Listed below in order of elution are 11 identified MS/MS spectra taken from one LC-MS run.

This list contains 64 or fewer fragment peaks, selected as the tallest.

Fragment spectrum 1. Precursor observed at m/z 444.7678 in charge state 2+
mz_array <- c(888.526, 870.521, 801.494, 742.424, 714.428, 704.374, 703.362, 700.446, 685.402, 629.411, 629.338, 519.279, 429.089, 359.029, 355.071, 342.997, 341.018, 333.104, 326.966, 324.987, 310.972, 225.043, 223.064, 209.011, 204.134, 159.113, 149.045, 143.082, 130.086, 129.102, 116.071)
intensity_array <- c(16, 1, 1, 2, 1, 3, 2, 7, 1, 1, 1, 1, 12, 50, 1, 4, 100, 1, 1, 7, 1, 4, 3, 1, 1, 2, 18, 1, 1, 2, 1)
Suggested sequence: STAGRVIGK
Probability correct: 0.90
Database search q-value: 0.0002; Protein match: Insulin-like growth factor 2 mRNA-binding protein 2 (IGF2BP2, Q9Y6M1); Residues: 519-527
Peak identities: y1-H2O 129.102; y1-NH3 130.086; y2 204.134; y6 629.411; b7 685.402; y7 700.446; a8 714.428; b8 742.424; y8 801.494; p 888.526

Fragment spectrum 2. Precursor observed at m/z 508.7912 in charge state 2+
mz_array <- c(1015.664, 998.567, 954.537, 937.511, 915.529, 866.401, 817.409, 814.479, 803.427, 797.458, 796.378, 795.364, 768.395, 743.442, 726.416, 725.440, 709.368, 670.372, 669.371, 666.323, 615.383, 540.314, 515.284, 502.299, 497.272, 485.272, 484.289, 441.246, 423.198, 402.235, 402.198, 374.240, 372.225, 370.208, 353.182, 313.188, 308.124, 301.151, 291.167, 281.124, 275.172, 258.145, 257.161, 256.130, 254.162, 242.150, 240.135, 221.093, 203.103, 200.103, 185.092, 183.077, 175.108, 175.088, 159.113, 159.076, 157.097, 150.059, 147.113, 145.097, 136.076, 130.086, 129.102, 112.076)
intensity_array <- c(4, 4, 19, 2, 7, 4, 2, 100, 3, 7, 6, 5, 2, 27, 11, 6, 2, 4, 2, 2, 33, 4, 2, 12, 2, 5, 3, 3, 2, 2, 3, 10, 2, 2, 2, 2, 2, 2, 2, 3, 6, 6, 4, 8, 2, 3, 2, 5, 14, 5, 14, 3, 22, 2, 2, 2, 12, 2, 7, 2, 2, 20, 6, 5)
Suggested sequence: TTAQLQVQK
Probability correct: 0.99
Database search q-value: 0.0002; Protein match: Microtubule-actin cross-linking factor 1, isoforms 6/7 (MACF1, O94854); Residues: 1834-1842
Peak identities: y1-H2O 129.102; y1-NH3 130.086; y1 147.113; a2 175.108; b2-H2O 185.092; int AQ 200.103; b2 203.103; int QL 242.150; b3-H2O 256.130; y2-H2O 257.161; y2-NH3 258.145; y2 275.172; int TAQ 301.151; int AQL 313.188; int QLQ 370.208; y6²⁺ 372.225; y3 374.240; b4 402.198; int AQLQ 441.246; y4-H2O 484.289; y4-NH3 485.272; b5-H2O 497.272; y4 502.299; b5 515.284; y5 615.383; y6-NH3 726.416; y6 743.442; y7-NH3 797.458; y7 814.479; y8 915.529

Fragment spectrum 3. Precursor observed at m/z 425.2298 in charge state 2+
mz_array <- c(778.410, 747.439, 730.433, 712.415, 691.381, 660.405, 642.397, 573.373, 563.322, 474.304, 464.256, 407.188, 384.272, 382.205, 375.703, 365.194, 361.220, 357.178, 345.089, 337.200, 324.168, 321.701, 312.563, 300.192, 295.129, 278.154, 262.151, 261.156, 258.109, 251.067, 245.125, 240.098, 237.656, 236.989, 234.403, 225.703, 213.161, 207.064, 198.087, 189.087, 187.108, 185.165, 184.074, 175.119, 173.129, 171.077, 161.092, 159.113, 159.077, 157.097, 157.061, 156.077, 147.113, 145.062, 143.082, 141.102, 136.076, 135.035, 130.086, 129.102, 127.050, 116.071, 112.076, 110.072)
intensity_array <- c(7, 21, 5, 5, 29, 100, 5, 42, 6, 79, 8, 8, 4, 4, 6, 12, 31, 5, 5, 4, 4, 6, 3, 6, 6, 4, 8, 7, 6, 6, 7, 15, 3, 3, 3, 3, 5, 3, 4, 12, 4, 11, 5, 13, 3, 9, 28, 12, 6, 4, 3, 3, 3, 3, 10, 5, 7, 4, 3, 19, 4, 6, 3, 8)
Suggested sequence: ASGAVSVMK
Probability correct: 0.90
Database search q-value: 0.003; Protein match: Thiamine transporter 1 (SLC19A2, O60779); Residues: 472-480
Peak identities: y1-H2O 129.102; y1-NH3 130.086; y1 147.113; b2 159.077; b3-H2O 198.087; y2 278.154; y4 464.256; y5 563.322; y7 691.381; y8 778.410

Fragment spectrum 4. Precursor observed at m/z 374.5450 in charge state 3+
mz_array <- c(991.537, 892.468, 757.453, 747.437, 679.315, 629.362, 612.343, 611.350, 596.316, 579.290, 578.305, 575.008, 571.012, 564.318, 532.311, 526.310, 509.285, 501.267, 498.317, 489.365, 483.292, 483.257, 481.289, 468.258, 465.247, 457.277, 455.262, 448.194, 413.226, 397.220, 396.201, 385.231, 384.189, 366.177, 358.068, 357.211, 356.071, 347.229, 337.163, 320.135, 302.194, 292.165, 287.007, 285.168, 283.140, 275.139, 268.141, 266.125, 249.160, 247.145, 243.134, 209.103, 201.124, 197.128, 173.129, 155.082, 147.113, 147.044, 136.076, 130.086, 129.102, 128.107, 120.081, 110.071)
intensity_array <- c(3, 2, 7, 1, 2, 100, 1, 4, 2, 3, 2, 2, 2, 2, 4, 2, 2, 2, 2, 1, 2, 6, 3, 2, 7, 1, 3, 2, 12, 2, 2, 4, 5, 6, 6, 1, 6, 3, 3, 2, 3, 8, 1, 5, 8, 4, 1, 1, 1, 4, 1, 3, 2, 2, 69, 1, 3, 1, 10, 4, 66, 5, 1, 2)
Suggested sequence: RQQLQAHQL
Probability correct: 0.90
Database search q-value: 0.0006; Protein match: TLE family member 5 (TLE5, Q08117); Residues: 124-132
Peak identities: immonium H 110.071; y2-NH3 243.134; b2-NH3 268.141; b2 285.168; a3 385.231; b3-NH3 396.201; y3 397.220; b3 413.226; y4 468.258; a4 498.317; b4-NH3 509.285; b4 526.310; y5-NH3 579.290; y5 596.316

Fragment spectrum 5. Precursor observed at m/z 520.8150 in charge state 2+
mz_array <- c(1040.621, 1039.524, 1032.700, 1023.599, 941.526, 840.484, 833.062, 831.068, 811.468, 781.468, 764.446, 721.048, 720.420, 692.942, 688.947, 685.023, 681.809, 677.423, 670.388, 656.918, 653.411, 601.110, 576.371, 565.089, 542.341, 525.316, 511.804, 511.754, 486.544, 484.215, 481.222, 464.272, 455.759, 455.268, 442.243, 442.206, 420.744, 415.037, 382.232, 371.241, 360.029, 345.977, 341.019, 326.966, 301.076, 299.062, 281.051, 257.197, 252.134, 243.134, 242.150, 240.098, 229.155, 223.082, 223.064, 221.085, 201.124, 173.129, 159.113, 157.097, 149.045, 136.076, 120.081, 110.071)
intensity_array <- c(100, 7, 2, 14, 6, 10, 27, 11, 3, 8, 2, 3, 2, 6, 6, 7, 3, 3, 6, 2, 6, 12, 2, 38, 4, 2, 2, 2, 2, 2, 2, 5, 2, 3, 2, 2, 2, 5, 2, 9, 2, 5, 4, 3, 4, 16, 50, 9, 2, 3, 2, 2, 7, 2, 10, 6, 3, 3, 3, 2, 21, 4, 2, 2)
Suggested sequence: RTIPGKQQL
Probability correct: 0.90
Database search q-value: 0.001; Protein match: T-complex protein 1 subunit eta (CCT7, Q99832); Residues: 425-433
Peak identities: y2-H2O 242.150; y2-NH3 243.134; b3 371.241; b7-H2O²⁺ 382.232; b8²⁺ 455.268; b5 525.316; b6 653.411; y6 670.388; b7-NH3 764.446; b7 781.468; p 1040.621

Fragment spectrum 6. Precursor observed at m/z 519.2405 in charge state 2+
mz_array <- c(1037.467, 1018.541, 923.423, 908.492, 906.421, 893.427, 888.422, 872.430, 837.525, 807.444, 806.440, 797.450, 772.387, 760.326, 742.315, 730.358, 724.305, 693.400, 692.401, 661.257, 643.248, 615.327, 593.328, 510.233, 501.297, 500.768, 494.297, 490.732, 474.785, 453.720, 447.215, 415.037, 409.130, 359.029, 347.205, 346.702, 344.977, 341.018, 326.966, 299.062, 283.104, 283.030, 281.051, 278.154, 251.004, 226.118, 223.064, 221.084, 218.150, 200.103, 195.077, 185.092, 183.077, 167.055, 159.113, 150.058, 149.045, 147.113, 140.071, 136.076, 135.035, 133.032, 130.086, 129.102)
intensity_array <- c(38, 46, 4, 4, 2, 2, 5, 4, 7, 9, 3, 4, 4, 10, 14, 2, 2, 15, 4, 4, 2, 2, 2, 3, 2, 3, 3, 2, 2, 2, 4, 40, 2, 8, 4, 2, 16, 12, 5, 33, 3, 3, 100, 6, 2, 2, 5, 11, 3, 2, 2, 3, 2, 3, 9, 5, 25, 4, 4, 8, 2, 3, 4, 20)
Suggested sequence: GSYDHTVKM
Probability correct: 0.90
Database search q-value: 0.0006; Protein match: U3 small nucleolar RNA-associated protein 15 homolog (UTP15, Q8TED0); Residues: 183-191
Peak identities: immonium Y 136.076; y1 150.058; y2 278.154; y7²⁺ 447.215; y8²⁺ 490.732; p-H2O²⁺ 510.233; y5 615.327; b6-H2O 643.248; b6 661.257; y6 730.358; b7-H2O 742.315; b7 760.326; b8 888.422; y7 893.427

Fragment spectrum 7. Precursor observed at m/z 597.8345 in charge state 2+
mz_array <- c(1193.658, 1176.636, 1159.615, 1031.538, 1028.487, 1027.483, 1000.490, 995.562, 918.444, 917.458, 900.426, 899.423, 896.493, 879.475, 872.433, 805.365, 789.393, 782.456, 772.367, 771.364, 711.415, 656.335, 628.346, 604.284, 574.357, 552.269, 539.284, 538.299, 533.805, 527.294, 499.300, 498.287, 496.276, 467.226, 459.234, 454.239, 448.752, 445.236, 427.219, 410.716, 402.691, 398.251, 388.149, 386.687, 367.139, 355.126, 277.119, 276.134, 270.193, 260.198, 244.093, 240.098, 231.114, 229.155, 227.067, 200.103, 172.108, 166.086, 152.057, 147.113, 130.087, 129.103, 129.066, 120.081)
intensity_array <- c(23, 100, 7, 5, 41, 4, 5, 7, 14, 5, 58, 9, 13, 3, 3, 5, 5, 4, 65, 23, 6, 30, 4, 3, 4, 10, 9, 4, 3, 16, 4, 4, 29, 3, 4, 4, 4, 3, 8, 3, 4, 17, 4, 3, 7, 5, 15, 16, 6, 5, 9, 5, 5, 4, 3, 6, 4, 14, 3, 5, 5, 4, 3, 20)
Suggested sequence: QAVNAHSNILK
Probability correct: 0.99
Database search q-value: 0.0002; Protein match: MICOS complex subunit MIC60 (IMMT, Q16891); Residues: 247-257
Peak identities: y1-H2O 129.103; y1-NH3 130.087; y1 147.113; a2 172.108; b2 200.103; y2 260.198; b8-H2O²⁺ 402.691; y8²⁺ 448.752; b9-H2O²⁺ 459.234; b5-NH3 467.226; y9²⁺ 498.287; y10²⁺ 533.805; y5 574.357; b6-NH3 604.284; y6 711.415; y7 782.456; b8-NH3 805.365; y8-NH3 879.475; y8 896.493; b9-H2O 917.458; b9-NH3 918.444; y9 995.562; b10-NH3 1031.538
Likely co-fragmented peptide: RLQEEDQQF, charge 2, m/z 596.78; its peaks: y1 166.086; b2 270.193; b3 398.251; b4 527.294; b5 656.335; b6 771.364; b7 899.423; b8 1027.483

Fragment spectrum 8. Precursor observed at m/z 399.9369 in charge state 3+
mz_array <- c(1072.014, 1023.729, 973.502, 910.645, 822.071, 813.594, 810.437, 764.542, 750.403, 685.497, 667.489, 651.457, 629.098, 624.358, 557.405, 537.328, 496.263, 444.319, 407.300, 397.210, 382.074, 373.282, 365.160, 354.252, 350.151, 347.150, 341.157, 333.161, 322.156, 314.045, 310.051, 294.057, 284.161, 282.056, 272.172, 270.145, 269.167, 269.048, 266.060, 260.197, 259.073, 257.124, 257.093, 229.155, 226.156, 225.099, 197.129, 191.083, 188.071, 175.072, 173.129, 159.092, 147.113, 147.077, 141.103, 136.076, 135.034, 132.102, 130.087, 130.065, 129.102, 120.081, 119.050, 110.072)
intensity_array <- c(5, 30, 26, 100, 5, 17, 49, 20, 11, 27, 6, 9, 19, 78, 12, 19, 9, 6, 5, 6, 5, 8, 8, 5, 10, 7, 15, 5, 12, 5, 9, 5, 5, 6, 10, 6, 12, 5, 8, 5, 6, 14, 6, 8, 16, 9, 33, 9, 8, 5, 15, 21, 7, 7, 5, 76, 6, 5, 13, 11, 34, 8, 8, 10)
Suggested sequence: SSLPKKLALLK
Probability correct: 0.99
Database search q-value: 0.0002; Protein match: Leydig cell tumor 10 kDa protein homolog (C19orf53, Q9UNZ5); Residues: 71-81
Peak identities: y1-H2O 129.102; y1-NH3 130.087; a2 147.077; y1 147.113; b2 175.072; y2 260.197; b3-H2O 270.145; int PKK 354.252; y3 373.282; y7²⁺ 407.300; y4 444.319; y5 557.405; int PKKLAL 651.457; y6 685.497; y7 813.594; y8 910.645; y9 1023.729

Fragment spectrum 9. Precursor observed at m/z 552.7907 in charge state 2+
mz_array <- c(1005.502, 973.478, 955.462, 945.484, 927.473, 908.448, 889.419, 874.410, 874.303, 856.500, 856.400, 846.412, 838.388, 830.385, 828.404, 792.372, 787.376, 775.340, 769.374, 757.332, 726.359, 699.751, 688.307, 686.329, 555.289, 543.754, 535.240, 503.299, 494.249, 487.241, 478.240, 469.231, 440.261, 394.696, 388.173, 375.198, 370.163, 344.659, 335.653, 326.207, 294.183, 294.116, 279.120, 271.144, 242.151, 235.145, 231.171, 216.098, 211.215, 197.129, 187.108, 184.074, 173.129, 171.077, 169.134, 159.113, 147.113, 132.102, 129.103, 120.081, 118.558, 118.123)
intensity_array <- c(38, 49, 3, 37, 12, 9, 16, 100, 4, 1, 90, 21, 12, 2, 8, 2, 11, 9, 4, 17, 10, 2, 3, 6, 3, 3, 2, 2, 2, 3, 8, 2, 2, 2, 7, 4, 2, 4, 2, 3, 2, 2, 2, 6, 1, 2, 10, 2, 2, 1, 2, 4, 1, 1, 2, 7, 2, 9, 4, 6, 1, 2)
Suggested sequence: VPSRDMTSVL
Probability correct: 0.99
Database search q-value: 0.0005; Protein match: Period circadian protein homolog 1 (PER1, O15534); Residues: 1147-1156
Peak identities: y1 132.102; int SV-CO 159.113; a2 169.134; int SV 187.108; b2 197.129; y2 231.171; b4 440.261; b9-H2O²⁺ 478.240; b9²⁺ 487.241; y9-H2O²⁺ 494.249; b5 555.289; b6 686.329; int PSRDMT 688.307; b7-H2O 769.374; b7 787.376; a8 846.412; b8-H2O 856.400; b8 874.410; y8 908.448; a9 945.484; b9-H2O 955.462; b9 973.478; y9 1005.502

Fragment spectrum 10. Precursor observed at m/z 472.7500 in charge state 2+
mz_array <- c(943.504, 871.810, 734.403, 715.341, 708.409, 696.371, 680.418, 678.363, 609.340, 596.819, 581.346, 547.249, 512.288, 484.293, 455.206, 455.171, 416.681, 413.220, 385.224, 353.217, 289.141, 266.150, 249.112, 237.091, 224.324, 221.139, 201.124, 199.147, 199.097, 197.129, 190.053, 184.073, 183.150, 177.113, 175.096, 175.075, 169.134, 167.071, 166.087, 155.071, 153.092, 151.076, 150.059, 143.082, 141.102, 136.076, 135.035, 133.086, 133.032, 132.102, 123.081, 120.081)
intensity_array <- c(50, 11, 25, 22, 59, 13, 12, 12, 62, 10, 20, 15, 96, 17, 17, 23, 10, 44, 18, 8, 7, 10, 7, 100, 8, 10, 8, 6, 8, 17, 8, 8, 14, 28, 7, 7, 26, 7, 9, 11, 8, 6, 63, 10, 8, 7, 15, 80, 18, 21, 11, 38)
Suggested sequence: VPPAFPVSM
Probability correct: 0.98
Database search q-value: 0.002; Protein match: SR-related and CTD-associated factor 8 (SCAF8, Q9UPN6); Residues: 655-663
Peak identities: immonium F 120.081; y1 150.059; a2 169.134; b2 197.129; y2 237.091; int PPA 266.150; int PPAF 413.220; a5 484.293; b5 512.288; a6 581.346; b6 609.340; a7 680.418; b7 708.409

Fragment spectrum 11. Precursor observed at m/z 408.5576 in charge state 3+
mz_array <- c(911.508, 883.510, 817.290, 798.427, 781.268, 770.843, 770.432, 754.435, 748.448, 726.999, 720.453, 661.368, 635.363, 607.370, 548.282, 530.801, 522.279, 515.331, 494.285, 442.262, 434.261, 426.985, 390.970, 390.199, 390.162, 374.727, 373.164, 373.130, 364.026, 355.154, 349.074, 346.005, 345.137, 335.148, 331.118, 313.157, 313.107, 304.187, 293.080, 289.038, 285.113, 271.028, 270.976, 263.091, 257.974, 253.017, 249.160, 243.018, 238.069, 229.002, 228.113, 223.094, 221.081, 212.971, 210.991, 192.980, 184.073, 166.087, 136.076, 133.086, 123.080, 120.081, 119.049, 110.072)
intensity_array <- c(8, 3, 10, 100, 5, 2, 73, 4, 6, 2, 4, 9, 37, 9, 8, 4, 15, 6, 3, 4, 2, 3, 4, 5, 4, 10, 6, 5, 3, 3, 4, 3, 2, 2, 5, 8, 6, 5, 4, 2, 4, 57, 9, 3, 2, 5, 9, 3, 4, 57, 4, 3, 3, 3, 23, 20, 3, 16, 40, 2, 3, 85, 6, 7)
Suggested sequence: YIDRIHIFF
Probability correct: 0.99
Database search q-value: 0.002; Protein match: Pre-mRNA-processing-splicing factor 8 (PRPF8, Q6P2Q9); Residues: 1091-1099
Peak identities: immonium H 110.072; immonium F 120.081; immonium Y 136.076; y1 166.087; a2 249.160; y2 313.157; int DRIH 522.279; y8²⁺ 530.801; b4 548.282; b5 661.368; a6 770.432; b6 798.427; b7 911.508

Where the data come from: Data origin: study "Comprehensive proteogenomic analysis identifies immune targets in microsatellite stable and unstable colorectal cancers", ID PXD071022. Sample species: Homo sapiens. The spectra come from peptides that were not subjected to protease digestion. Note that the instrument was Orbitrap Ascend.